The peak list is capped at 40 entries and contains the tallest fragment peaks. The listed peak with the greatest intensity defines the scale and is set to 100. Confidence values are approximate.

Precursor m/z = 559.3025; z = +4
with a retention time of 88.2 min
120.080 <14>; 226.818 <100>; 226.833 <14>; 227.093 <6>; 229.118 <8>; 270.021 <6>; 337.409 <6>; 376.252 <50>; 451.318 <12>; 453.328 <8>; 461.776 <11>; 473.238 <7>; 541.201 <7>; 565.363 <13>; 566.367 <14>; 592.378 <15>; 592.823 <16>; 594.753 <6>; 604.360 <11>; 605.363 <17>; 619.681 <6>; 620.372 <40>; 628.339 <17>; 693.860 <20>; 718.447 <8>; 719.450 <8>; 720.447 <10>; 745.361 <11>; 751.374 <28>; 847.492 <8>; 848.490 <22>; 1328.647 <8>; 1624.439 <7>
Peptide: [+304.2071]-APFLDMAFDEWRK[+304.2071]
Assignment confidence: near certain
Modified residues: a TMTpro tag on the N-terminus and a TMTpro tag on K13; Chemical formula: C92[13C]14H158N20[15N]4O26S; Monoisotopic mass: 2233.1851 Da; Precursor mass error: -1.9 ppm; Matched intensity: 49%; Measured neutral mass: 2233.181 Da; Residues the ladder does not order: P2-F3, F8-D9, E10-R12
Peak labels:
imm. F 120.080
int. LD 229.118
b1 376.252
y1 451.318
y4 2+ 461.776
int. PFLD 473.238
a3 592.378
y6 2+ 592.823
b3 620.372
y7 2+ 628.339
y8 2+ 693.860
y9 2+ 751.374
b5 848.490

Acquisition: Proteolysis: trypsin. The instrument was Orbitrap Fusion Lumos.